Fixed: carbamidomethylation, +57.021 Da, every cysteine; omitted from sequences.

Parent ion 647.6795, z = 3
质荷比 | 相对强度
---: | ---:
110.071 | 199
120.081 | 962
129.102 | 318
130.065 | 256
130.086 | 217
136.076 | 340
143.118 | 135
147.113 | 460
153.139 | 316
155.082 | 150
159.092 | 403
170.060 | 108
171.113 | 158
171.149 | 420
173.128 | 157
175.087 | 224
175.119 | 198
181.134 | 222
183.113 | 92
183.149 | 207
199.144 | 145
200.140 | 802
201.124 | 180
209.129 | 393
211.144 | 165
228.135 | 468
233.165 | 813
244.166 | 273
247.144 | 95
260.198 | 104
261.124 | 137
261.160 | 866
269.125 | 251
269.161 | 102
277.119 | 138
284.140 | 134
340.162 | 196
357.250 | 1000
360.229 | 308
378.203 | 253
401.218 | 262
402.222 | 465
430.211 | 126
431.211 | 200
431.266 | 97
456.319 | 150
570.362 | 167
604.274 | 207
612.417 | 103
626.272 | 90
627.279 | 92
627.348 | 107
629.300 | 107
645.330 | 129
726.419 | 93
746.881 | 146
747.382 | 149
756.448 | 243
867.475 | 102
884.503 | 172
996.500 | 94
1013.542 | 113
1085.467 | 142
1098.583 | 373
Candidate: LFVAPGNAGTEQWNVPIK
Probability: 99%
Mods: none
Calculated monoisotopic mass: 1940.0156 Da
Precursor mass error: +0.6 ppm
Explained intensity: 50%
Backbone bonds with an ion: 11 of 17
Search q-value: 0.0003
Protein: Phosphoribosylamine--glycine ligase (purD, A0A857DHC5)
Peak labels: y1 147.11, y2 260.20, y3 357.25, y4 456.32, y5 570.36, y6 756.45, y7 884.50, y8 1013.54, b2 261.16, b3 360.23, b4 431.27, y1-H2O 129.10, y1-NH3 130.09, y7-NH3 867.48, y14-H2O^2+ 746.88, a2 233.17, internal VA-CO 143.12, internal PG 155.08, internal VA 171.11, internal PI-CO 183.15, internal PI 211.14, internal FV 247.14, internal PGN 269.13, internal APGN 340.16, Imm-F 120.08, Imm-W 159.09, y14-H2O^2+ 13C 747.38

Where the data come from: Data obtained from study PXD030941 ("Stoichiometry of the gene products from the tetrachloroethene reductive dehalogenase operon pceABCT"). The sample was sourced from Dehalobacter restrictus. The peptides result from digestion with trypsin. Fragment spectra were generated by HCD and measured on Orbitrap Exploris 480.